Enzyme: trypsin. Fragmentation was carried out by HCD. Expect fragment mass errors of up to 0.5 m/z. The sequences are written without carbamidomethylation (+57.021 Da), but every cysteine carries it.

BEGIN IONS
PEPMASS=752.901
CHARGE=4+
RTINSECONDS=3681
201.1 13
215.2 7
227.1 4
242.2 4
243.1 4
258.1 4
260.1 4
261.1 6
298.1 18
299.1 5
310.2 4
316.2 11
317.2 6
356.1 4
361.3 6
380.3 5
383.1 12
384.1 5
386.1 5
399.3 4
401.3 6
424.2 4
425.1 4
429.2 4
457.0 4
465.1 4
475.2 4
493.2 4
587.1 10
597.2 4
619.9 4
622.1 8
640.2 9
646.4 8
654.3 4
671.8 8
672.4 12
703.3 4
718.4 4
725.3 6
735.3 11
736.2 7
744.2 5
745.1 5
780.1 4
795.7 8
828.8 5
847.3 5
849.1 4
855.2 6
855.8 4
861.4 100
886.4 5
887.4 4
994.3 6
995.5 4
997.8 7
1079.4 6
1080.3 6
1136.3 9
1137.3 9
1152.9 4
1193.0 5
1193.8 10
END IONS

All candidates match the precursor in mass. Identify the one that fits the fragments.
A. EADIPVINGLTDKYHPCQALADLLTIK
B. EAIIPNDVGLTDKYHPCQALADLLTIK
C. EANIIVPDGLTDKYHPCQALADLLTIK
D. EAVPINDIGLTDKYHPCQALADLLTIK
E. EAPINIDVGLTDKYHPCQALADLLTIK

It's A: EADIPVINGLTDKYHPCQALADLLTIK. b and y ions matched in the spectrum: 14 for A, 10 for B, 11 for C, 10 for D and 10 for E.

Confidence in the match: 0.99
Matched peaks: 260.1 [y2], 361.3 [y3], 587.1 [y5], 1136.3 [y20^2+], 795.7 [y21^3+], 201.1 [b2], 316.2 [b3], 429.2 [b4], 242.2 [y2-H2O], 298.1 [b3-H2O]